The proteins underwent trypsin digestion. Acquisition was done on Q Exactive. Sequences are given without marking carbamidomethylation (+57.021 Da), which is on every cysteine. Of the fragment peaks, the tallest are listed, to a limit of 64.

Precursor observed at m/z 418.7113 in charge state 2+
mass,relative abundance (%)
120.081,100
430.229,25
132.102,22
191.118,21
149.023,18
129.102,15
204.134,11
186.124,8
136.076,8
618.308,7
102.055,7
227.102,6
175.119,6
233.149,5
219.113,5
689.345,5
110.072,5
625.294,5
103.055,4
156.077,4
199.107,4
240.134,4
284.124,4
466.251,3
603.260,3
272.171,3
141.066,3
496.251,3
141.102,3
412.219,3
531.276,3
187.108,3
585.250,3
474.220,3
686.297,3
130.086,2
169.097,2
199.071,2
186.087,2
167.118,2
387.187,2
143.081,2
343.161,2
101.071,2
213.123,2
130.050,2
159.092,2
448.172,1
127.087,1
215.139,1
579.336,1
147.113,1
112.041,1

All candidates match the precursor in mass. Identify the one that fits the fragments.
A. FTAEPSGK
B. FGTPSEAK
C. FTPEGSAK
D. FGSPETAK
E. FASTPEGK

(E)
Tally of matched b and y ions: 3 for A, 3 for B, 2 for C, 2 for D and 7 for E.

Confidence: very high, 99%
Assignments:
147.11 y1 +K
204.13 y2 +G
430.23 y4 +PE
531.28 y5 +T
618.31 y6 +S
689.35 y7 +A
219.11 b2 +FA
129.10 y1-H2O
130.09 y1-NH3
186.12 y2-H2O
187.11 y2-NH3
412.22 y4-H2O
191.12 a2
199.11 internal TP
227.10 internal PE
284.12 internal PEG
102.06 imm E
120.08 imm F